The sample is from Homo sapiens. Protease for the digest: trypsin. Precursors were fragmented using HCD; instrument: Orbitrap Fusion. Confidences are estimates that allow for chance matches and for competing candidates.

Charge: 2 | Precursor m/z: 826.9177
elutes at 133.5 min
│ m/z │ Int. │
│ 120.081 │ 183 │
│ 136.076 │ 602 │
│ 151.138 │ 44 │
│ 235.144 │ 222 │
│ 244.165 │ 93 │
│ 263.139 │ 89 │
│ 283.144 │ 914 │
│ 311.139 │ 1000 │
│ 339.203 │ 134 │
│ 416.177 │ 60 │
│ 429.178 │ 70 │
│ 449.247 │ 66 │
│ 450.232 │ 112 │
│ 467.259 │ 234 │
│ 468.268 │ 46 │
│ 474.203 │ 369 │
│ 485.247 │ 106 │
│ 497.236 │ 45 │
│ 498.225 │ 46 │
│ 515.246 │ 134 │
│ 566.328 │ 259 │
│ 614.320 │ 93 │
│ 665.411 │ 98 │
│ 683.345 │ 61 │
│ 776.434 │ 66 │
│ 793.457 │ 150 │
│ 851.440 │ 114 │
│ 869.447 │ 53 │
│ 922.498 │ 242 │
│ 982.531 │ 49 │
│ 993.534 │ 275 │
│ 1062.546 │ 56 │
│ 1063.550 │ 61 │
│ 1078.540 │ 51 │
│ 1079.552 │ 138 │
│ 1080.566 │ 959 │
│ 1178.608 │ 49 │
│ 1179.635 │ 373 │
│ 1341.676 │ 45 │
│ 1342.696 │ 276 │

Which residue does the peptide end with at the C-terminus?
K, that is, lysine.

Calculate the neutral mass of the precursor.
A neutral mass of 1651.821 Da follows from (m/z − 1.00728) × 2.

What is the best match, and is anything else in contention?
YFYVSAEQVVQGMK(+4.03), 0.99

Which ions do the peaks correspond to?
120.081 F immonium, 136.076 Y immonium, 151.138 y1, 235.144 int(YV-28), 263.139 int(YV), 283.144 a2, 311.139 b2, 339.203 y3, 416.177 int(SAEQ), 449.247 y4-18, 450.232 y4-17, 467.259 y4, 474.203 b3, 497.236 int(FYVS), 566.328 y5, 776.434 y7-17, 793.457 y7, 922.498 y8, 993.534 y9, 1080.566 y10, 1179.635 y11, 1342.696 y12

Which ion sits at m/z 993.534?
mz=993.534; ion=y9; description=the last 9 residues (AEQVVQGMK), charge 1+